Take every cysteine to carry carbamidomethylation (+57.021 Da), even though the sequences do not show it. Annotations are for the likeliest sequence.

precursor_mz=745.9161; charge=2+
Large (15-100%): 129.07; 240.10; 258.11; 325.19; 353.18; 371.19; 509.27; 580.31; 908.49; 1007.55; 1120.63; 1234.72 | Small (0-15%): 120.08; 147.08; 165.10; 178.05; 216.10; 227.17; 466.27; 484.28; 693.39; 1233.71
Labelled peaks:
y4+ 509.27
y5+ +A 580.31
y6+ +L 693.39
y8+ +SQ 908.49
y9+ +V 1007.55
y10+ +L 1120.63
y11+ +L 1233.71
b2+ +EQ 258.11
b3+ +L 371.19
b4+ +L 484.28
b2-H2O+ 240.10
b3-H2O+ 353.18
b4-H2O+ 466.27
int SQ 216.10
int LL 227.17
imm(F) 120.08
What it could be:
1. EQLLVSQLANTFK (very high)
Mass error: +2.4 ppm
Bond coverage: 7 of 12
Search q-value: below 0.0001
Protein: Alanine--tRNA ligase (alaS, A0A9R0NV71)
Taxon: Amycolatopsis mediterranei
Precursor neutral mass: 1489.818 Da
Order not shown by the fragments: E1-Q2, S6-Q7, N10-K13

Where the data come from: organism=Amycolatopsis mediterranei S699. The protease here was trypsin. The mass spectrometer was Q Exactive.